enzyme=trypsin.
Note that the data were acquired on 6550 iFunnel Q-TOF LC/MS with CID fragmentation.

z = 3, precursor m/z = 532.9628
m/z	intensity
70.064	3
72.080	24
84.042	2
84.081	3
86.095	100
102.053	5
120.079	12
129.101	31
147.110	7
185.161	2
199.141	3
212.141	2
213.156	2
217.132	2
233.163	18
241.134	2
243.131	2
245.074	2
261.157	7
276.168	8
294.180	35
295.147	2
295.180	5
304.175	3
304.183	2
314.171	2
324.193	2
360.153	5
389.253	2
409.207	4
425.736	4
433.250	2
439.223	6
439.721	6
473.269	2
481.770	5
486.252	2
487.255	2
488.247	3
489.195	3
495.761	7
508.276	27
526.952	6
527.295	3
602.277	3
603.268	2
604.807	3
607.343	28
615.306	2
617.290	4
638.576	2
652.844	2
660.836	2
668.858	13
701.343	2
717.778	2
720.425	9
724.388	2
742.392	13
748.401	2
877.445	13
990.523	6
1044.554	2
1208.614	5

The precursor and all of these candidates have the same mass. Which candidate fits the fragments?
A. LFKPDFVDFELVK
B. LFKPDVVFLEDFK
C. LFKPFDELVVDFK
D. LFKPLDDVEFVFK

C.

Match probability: 99%
Explained peaks:
- imm(L/I), 86.095
- y2+, 294.180
- y1-H2O+, 129.101
- y5+, 607.343
- y4+, 508.276
- imm(V), 72.080
- a2+, 233.163
- b7+, 877.445
- y11++, 668.858
- y12++, 742.392
- imm(F), 120.079
- y6+, 720.425
- y2-H2O+, 276.168
- b2+, 261.157
- y1+, 147.110
- b8++, 495.761
- b8+, 990.523
- b7++ iso1, 439.721
- b7++, 439.223
- p-H2O+++, 526.952
- imm(E), 102.053
- PFD internal, 360.153
- y10+, 1208.614
- y3+, 409.207
- imm(P), 70.064
- VV internal, 199.141
- PFDEL internal, 602.277
- KPFD internal, 488.247
- PFDE internal, 489.195
- y5++, 304.175
- imm(K-NH3), 84.081
- y10++, 604.807
- DE internal, 245.074
- PFDELV internal, 701.343
- VVD internal, 314.171
- b3+, 389.253
- b8-NH3++, 487.255
- b6+, 748.401
- EL internal, 243.131
- LV internal, 213.156